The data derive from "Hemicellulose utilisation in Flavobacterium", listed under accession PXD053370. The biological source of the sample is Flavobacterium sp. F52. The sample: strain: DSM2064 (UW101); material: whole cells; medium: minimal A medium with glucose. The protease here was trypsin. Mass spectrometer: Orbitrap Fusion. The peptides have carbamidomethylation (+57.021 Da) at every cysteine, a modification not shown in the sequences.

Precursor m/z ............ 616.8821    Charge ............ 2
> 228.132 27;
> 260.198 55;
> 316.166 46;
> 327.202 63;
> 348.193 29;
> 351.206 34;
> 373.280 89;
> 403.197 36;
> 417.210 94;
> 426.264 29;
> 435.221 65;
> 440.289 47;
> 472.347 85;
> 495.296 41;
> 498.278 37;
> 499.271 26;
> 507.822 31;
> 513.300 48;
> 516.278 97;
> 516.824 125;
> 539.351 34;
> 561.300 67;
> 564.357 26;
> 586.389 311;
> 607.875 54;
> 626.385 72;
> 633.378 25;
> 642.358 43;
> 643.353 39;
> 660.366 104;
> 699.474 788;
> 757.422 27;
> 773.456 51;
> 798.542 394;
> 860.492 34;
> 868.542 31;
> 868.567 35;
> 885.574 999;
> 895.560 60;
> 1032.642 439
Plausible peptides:
1) SLFSVINVLIK, 99%
Modified residues: none; Calculated monoisotopic mass: 1231.7540 Da; Error: -3.5 ppm; Explained intensity: 81%; Bonds covered: 8 of 10; Stretches of unproven order: S1-L2, I10-K11
Assigned peaks: 260.198 [y2], 373.280 [y3], 472.347 [y4], 586.389 [y5], 699.474 [y6], 798.542 [y7], 885.574 [y8], 1032.642 [y9], 516.824 [y9^2], 348.193 [b3], 435.221 [b4], 860.492 [b8], 868.542 [y8-NH3], 507.822 [y9-H2O^2], 564.357 [y10-H2O^2], 417.210 [b4-H2O], 516.278 [b5-H2O], 607.875 [p-H2O^2], 228.132 [internal IN], 327.202 [internal VIN]